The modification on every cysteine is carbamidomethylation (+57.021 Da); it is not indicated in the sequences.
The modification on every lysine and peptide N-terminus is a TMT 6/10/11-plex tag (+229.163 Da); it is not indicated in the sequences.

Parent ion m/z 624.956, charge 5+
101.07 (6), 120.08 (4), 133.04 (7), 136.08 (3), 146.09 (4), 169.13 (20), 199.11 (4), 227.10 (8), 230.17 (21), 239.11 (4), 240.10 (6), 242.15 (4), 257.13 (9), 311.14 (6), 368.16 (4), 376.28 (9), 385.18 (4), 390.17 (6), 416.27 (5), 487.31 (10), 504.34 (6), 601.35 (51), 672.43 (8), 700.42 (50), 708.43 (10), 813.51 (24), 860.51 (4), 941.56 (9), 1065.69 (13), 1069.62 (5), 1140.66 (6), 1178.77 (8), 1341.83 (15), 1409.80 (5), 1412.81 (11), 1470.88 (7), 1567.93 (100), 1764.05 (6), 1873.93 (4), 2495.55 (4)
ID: SVANVIQQAGCPVPEYIKGFQK
Conf.: 99%
Competing matches: none found
Mods: only the fixed ones | Elemental formula: C133[13C]12H233N32[15N]3O38S | Bonds covered: 17 of 21 | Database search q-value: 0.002 | Species: Homo sapiens | Neutral mass: 3119.744 Da | Residues the ladder does not order: S1-V2, G10-C11, P12-V13, G19-F20
Matched peaks: 1567.93 -> y9, 601.35 -> b4, 700.42 -> b5, 813.51 -> b6, 230.17 -> intact tag, 1341.83 -> y7, 1065.69 -> y5, 708.43 -> y4, 487.31 -> b3, 257.13 -> internal QQ, 376.28 -> y1, 941.56 -> b7, 672.43 -> a5, 227.10 -> internal PE, 1178.77 -> y6, 133.04 -> imm. C(cam), 1470.88 -> y8, 1140.66 -> b9, 390.17 -> internal PEY, 101.07 -> imm. Q, 1764.05 -> y11, 504.34 -> y2, 1069.62 -> b8, 416.27 -> b2, 860.51 -> internal PEYIK, 385.18 -> internal QQAG, 199.11 -> internal PE-CO, 242.15 -> internal IQ, 120.08 -> imm. F, 136.08 -> imm. Y

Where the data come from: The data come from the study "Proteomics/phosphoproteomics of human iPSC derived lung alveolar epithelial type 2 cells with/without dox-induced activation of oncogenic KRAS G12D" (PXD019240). Species sampled: Homo sapiens. Experimental condition: strain: iPSC line with NKX2-1 GFP and SFTPC tdTomato reporters; material: iPSC-derived alveolar epithelial type 2 cells; genotype: doxycycline-inducible KRAS G12D in AAVS1; extract: whole proteome; tmt mix: doxycycline vs vehicle. Enzymatic digestion was performed using trypsin. Recorded on Q Exactive HF-X. Processing: isotope clusters collapsed and converted to charge 1; other peaks left as measured.